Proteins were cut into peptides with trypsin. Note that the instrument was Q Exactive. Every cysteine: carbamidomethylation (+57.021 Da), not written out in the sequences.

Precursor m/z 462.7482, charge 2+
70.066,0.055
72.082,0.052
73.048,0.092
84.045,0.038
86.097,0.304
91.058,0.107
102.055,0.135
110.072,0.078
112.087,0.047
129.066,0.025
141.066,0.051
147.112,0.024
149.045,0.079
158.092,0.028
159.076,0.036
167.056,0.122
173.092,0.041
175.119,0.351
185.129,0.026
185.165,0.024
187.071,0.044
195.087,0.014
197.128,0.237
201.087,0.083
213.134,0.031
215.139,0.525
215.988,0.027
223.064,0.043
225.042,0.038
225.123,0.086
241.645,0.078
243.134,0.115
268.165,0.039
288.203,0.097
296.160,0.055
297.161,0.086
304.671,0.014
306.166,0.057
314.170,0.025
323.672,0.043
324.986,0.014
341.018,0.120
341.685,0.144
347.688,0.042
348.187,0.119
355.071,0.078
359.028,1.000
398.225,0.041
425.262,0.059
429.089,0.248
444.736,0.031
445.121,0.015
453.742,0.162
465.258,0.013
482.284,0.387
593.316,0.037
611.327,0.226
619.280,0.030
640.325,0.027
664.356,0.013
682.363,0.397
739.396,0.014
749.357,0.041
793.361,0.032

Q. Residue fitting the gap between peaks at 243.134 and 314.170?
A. The gap equals 71.036 and corresponds to alanine (A), which has a residue mass of 71.037.

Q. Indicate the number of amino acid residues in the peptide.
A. Residue count: 8.

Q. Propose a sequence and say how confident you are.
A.
* ELAEGHIR, probability 99%

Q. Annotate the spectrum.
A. y1 (175.119) | y2 (288.203) | y3 (425.262) | y4 (482.284) | y4 2+ (241.645) | y5 (611.327) | y5 2+ (306.166) | y6 (682.363) | y6 2+ (341.685) | y7 2+ (398.225) | b2 (243.134) | b3 (314.170) | y1-NH3 (158.092) | y4-NH3 (465.258) | y5-H2O (593.316) | y5-H2O 2+ (297.161) | y6-H2O (664.356) | b2-H2O (225.123) | b3-H2O (296.160) | b6-H2O (619.280) | a1 (102.055) | a2 (215.139) | p-H2O 2+ (453.742) | int EG-CO (159.076) | int AE-CO (173.092) | int LA (185.129) | int EG (187.071) | int GH (195.087) | int AE (201.087) | imm E-H2O (84.045) | imm L/I (86.097) | imm H (110.072) | imm R-NH3 (112.087)

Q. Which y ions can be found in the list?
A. y1, y2, y3, y4, y5, y6 and y7.

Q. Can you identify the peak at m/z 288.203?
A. The signal at m/z 288.203 is annotated y2: the last 2 residues (IR), charge 1+.